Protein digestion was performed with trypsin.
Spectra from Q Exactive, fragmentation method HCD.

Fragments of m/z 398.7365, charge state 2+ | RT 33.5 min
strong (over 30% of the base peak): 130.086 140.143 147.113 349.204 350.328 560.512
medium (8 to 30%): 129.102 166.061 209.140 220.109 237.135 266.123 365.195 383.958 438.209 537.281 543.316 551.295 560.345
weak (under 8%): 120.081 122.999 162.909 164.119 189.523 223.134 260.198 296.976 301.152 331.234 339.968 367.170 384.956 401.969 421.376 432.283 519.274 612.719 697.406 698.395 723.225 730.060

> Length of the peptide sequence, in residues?
Residues: 7.

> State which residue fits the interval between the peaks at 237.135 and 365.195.
The peaks are 128.060 apart, matching glutamine (Q) with residue mass 128.059.

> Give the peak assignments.
m/z 147.113: y_1 +K
m/z 260.198: y_2 +I
m/z 331.234: y_3 +A
m/z 432.283: y_4 +T
m/z 560.345: y_5 +Q
m/z 697.406: y_6 +H
m/z 349.204: y_6^2+
m/z 237.135: b_2 +VH
m/z 365.195: b_3 +Q
m/z 537.281: b_5 +TA
m/z 129.102: y_1-H2O
m/z 130.086: y_1-NH3
m/z 543.316: y_5-NH3
m/z 519.274: b_5-H2O
m/z 209.140: a_2
m/z 301.152: int(QTA)
m/z 438.209: int(HQTA)

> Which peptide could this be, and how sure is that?
VHQTAIK (confidence 0.99)